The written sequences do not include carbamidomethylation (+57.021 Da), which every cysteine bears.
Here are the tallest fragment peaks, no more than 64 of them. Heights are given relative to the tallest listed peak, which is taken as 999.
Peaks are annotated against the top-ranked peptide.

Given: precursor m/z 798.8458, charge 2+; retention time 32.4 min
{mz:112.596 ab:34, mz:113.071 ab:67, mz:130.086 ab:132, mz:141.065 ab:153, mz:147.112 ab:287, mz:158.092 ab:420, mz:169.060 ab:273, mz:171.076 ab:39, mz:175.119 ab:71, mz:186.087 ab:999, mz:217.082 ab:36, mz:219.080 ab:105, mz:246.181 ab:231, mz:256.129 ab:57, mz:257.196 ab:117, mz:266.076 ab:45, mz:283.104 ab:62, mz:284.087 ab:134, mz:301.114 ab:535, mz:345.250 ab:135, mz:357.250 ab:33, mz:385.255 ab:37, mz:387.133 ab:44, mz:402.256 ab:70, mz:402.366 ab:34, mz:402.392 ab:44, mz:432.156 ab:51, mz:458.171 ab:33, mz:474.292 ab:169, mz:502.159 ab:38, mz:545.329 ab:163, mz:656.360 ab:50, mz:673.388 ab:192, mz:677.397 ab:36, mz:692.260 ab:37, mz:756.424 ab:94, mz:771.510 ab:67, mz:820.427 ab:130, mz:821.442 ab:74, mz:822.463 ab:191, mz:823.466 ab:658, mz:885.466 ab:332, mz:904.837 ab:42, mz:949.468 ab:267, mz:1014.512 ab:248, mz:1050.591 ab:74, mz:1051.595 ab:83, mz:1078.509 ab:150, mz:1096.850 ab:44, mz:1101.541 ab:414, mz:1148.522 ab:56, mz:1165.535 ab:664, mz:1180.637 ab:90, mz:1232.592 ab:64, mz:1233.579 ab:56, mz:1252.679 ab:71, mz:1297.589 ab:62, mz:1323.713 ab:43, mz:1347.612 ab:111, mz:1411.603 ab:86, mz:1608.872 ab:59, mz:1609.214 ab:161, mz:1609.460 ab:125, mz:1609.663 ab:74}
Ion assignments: 147.112 y1+, 246.181 y2+, 345.250 y3+, 474.292 y4+, 545.329 y5+, 673.388 y6+, 820.427 y7+, 949.468 y8+, 1078.509 y9+, 1165.535 y10+, 1411.603 y12+, 186.087 b2+, 301.114 b3+, 432.156 b4+, 130.086 y1-NH3+, 656.360 y6-NH3+, 756.424 y7-CH4SO+, 885.466 y8-CH4SO+, 1014.512 y9-CH4SO+, 1101.541 y10-CH4SO+, 1148.522 y10-NH3+, 1347.612 y12-CH4SO+, 169.060 b2-NH3+, 283.104 b3-H2O+, 284.087 b3-NH3+, 502.159 b5-NH3+, 158.092 a2+, 217.082 internal-SE, 219.080 internal-MS
Match: NADMSEEM(+15.99)QAEVVK
How sure: 99%
Other possibilities: none
PTMs: oxidation on M8; Molecular formula: C63H105N17O27S2; Monoisotopic mass: 1595.6807 Da; Precursor mass error: -2.3 ppm; Share of listed intensity explained: 69%; Backbone bonds with an ion: 12 of 13; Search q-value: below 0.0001; Residues whose order the peaks leave open: N1-A2

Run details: The sample originates from Schistosoma mansoni. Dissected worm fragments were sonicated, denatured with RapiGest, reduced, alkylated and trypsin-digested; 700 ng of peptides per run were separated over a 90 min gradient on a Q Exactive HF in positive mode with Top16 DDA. The peptides come from proteins digested with trypsin. The experiment used Q Exactive HF as its mass spectrometer.